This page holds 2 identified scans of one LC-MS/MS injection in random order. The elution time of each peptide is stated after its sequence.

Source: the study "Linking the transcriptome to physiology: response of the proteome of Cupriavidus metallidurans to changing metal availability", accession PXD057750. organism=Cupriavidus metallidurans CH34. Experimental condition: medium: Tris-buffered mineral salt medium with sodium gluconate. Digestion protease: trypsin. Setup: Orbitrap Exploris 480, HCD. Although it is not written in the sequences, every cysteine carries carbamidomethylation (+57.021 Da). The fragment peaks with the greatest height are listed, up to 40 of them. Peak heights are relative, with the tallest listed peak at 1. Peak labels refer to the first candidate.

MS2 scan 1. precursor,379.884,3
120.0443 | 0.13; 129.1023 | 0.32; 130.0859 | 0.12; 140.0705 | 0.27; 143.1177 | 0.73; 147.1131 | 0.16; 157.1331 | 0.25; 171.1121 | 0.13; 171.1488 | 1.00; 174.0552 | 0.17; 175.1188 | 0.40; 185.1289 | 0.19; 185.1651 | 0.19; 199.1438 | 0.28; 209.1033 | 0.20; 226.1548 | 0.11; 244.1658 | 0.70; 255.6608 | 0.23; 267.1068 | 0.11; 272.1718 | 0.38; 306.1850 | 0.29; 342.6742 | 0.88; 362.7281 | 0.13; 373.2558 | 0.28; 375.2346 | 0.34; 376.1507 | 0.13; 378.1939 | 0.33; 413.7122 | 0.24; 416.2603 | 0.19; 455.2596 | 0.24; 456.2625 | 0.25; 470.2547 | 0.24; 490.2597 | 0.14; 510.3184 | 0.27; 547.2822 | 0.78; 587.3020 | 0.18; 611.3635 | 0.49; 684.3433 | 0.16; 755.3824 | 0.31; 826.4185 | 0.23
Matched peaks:
mz,ion
175.1188,y1 +R
375.2346,y3 +SI
490.2597,y4 +N[Deamidated]
547.2822,y5 +G
684.3433,y6 +H
342.6742,y6++
755.3824,y7 +A
378.1939,y7++
826.4185,y8 +A
413.7122,y8++
470.2547,y9++ +I
199.1438,b2 +VV
171.1488,a2
157.1331,int(IA-CO)
185.1289,int(IA)
209.1033,int(AH)
Candidate: VVIAAHGN[Deamidated]SIR - almost certain, 98%
Elution time: 33.0 minutes

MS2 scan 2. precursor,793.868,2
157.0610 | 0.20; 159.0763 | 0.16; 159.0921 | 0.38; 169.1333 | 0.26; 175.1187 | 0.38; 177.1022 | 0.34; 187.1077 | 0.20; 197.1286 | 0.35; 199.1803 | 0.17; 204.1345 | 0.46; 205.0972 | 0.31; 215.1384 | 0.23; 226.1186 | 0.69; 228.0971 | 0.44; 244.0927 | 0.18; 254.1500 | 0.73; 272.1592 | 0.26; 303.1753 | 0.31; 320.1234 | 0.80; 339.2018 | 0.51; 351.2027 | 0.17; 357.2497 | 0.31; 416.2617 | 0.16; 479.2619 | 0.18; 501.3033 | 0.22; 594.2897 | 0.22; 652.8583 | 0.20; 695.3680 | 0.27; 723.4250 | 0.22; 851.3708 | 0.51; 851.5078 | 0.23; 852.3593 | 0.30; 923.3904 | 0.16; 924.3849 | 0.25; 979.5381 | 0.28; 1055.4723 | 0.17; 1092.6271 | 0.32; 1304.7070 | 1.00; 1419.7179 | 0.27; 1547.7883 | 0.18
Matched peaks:
mz,ion
204.1345,y2 +GK
351.2027,y3 +F
479.2619,y4 +Q
594.2897,y5 +N[Deamidated]
851.3708,y7 +PC
205.0972,b2 +GF
320.1234,b3 +D
187.1077,y2-NH3
177.1022,a2
Candidate: GFDVLGFPCN[Deamidated]QFGK - almost certain, 98%
Elution time: 120.1 minutes